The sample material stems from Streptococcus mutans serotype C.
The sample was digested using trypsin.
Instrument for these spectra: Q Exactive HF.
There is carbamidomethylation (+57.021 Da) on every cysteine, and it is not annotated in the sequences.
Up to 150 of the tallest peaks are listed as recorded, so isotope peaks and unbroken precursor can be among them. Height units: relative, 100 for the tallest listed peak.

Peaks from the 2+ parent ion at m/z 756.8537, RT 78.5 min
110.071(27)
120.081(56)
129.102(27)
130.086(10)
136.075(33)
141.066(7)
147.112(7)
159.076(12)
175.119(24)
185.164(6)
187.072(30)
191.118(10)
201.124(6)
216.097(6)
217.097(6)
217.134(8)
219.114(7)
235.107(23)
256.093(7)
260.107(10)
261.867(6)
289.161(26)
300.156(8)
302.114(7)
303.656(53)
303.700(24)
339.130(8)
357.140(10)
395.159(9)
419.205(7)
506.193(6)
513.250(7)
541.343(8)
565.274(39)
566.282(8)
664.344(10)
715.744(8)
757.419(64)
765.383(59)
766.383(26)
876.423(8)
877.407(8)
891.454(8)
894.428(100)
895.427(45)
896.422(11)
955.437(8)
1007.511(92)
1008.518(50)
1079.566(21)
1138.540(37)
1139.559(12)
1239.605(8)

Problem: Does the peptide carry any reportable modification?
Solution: None.

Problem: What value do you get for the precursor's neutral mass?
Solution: By the relation M = (m/z − 1.00728) × 2, M is 1511.693 Da.

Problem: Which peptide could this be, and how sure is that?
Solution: GESTMIETVFENR (confident)

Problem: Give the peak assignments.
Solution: {"120.08": "imm(F)", "159.08": "a2", "175.12": "y1", "187.07": "b2", "201.12": "internal-TV", "256.09": "b3-H2O", "289.16": "y2", "357.14": "b4-H2O", "506.19": "b5", "565.27": "y4", "566.28": "y4 isotope", "664.34": "y5", "765.38": "y6", "766.38": "y6 isotope", "876.42": "y7-H2O", "877.41": "y7-NH3", "894.43": "y7", "895.43": "y7 isotope", "1007.51": "y8", "1008.52": "y8 isotope", "1138.54": "y9", "1239.61": "y10"}

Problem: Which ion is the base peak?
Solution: The annotation at m/z 894.428 is y7, which stands for the last 7 residues (ETVFENR), charge 1+.

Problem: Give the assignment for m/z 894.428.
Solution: The ion at m/z 894.428 is y7, corresponding to the last 7 residues (ETVFENR), charge 1+.

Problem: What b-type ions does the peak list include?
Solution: b2 and b5.